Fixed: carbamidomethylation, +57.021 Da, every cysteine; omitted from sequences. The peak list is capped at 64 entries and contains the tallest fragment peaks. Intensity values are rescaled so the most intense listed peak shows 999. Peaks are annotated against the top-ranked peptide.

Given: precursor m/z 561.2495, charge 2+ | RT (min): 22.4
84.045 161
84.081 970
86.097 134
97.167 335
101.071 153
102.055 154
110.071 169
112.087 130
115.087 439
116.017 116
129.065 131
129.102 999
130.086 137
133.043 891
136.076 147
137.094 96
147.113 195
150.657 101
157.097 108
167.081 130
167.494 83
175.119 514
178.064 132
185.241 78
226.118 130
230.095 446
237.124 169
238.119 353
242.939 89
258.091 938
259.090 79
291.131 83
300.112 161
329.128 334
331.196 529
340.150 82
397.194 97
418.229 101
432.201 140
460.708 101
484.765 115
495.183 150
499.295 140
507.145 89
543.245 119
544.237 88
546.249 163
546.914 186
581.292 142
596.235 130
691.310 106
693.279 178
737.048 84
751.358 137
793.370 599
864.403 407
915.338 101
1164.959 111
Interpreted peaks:
  147.113 y1 +K
  331.196 y3 +PS
  418.229 y4 +S
  581.292 y5 +Y
  793.370 y7 +PD
  864.403 y8 +A
  258.091 b2 +PC
  329.128 b3 +A
  129.102 y1-H2O
  130.086 y1-NH3
  340.150 y6-NH3^2+
  230.095 a2
  84.081 Imm-K-NH3
  133.043 Imm-C(cam)
  136.076 Imm-Y
Peptide: PCAPDYSPSK - 0.99
Molecular formula: C48H72N12O17S; Share of listed intensity explained: 52%; Bond coverage: 6 of 9; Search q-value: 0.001; Protein match: Keratin, type I cuticular Ha5 (KRT35, Q92764); Measured neutral mass: 1120.484 Da; Order not shown by the fragments: P1-C2, P4-D5, P8-S9

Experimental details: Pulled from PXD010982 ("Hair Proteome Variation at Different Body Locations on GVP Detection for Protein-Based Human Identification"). Sample origin: Homo sapiens. Single hairs solubilised by ultrasonication in DTT/ammonium bicarbonate/sodium dodecanoate, alkylated, detergent removed by ethyl acetate extraction, spin-filter concentrated, trypsin digested; nano-LC C18 107-min gradient, Q Exactive Plus, positive mode, data-dependent top-10 HCD. The sample: material: hair. The peptides result from digestion with trypsin. Note that fragmentation was by HCD.